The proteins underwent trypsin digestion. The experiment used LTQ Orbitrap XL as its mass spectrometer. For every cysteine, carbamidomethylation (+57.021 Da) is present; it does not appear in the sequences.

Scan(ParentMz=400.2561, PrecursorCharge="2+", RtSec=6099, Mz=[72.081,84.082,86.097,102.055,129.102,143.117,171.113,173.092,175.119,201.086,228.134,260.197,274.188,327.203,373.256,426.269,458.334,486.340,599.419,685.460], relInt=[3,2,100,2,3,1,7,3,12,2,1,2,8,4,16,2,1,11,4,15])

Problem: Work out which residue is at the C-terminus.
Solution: R = arginine.

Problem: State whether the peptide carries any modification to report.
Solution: Nope.

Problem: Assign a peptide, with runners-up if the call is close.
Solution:
- EALLVVR (99%)

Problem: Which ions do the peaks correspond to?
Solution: 175.119 -> y1 +R, 274.188 -> y2 +V, 373.256 -> y3 +V, 486.340 -> y4 +L, 599.419 -> y5 +L, 201.086 -> b2 +EA, 102.055 -> a1, 173.092 -> a2, 72.081 -> immonium V, 86.097 -> immonium L/I

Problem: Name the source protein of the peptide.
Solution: Response regulator (PP_5324, Q88C59), residues 210 to 216.

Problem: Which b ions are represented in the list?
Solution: b2.

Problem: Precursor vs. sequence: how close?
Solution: The m/z calculates to 400.2554, so the error is +1.6 ppm.